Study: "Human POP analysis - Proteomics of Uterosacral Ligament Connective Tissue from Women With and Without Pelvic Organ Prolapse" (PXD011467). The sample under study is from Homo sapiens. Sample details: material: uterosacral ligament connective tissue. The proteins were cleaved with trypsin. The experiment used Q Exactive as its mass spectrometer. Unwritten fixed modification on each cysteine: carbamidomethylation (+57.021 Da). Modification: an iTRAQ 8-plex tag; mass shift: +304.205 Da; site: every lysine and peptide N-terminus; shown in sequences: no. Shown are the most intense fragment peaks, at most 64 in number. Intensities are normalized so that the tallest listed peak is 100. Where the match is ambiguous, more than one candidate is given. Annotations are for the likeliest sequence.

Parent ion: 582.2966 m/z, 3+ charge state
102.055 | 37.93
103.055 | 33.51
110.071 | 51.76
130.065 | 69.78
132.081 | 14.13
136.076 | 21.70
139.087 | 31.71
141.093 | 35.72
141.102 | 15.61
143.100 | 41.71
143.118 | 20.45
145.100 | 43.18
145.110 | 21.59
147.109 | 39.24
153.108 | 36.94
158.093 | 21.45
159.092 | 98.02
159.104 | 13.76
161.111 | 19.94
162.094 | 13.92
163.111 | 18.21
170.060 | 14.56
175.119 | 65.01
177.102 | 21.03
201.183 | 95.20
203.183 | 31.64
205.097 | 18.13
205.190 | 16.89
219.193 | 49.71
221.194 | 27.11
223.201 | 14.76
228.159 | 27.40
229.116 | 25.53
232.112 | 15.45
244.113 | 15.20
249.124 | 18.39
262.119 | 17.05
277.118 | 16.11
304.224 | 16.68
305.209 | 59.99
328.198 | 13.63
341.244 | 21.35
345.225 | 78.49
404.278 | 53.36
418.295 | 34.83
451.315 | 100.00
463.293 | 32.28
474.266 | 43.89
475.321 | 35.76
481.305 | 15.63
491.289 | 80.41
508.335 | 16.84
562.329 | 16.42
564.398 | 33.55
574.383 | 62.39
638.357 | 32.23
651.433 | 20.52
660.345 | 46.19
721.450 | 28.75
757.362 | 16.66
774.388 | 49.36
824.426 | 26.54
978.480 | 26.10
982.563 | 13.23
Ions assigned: 175.119 = y1; 345.225 = y3; 474.266 = y4; 660.345 = y5; 774.388 = y6; 978.480 = y8; 491.289 = b1; 638.357 = b2; 824.426 = b4; 158.093 = y1-NH3; 328.198 = y3-NH3; 757.362 = y6-NH3; 463.293 = a1; 102.055 = imm E; 159.092 = imm W
Putative IDs:
1) WFEGFNWEGLR (prob. 0.99)
Mods: only the fixed ones; Theoretical neutral mass: 1743.8676 Da; Share of listed intensity explained: 31%; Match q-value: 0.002; Taxon: Homo sapiens; Measured neutral mass: 1743.868 Da; Order taken from the database: G9-L10